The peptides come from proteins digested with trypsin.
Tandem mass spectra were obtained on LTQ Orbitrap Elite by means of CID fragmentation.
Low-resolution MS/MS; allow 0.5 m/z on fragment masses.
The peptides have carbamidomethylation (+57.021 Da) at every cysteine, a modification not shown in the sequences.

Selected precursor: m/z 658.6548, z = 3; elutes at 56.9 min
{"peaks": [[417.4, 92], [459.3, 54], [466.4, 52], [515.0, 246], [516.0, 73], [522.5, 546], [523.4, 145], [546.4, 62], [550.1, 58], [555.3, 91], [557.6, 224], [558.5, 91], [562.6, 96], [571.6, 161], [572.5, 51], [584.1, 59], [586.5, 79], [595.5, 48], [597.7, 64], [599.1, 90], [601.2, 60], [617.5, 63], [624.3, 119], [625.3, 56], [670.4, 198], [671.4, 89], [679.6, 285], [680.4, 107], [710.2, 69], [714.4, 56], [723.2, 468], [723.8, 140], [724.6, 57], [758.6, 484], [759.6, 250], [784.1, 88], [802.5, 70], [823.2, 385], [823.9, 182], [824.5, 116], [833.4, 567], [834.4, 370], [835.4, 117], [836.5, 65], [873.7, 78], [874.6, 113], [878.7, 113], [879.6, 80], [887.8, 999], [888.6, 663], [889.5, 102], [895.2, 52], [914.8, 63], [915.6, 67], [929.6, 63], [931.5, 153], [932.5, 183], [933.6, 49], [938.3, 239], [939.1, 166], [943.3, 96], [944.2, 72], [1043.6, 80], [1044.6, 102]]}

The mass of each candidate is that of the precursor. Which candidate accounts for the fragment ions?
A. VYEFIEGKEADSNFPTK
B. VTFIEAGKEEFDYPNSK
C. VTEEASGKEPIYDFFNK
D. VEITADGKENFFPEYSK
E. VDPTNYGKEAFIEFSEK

C, that is, VTEEASGKEPIYDFFNK.

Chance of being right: 0.99
Fragment ions: y15++ = 887.8 | y6+ = 833.4 | y8++ = 522.5 | y13++ = 758.6 | y12++ = 723.2 | y14++ = 823.2 | y6+ 13C = 834.4 | y11++ = 679.6 | b10++ = 515.0 | y16++ = 938.3 | y5+ = 670.4 | b11++ = 571.6 | b9+ = 931.5 | y6++ = 417.4 | y4+ = 555.3 | y5+ 13C = 671.4 | b14++ = 784.1 | y8+ = 1043.6 | b8+ = 802.5 | b6+ = 617.5 | b4+ = 459.3 | b9++ = 466.4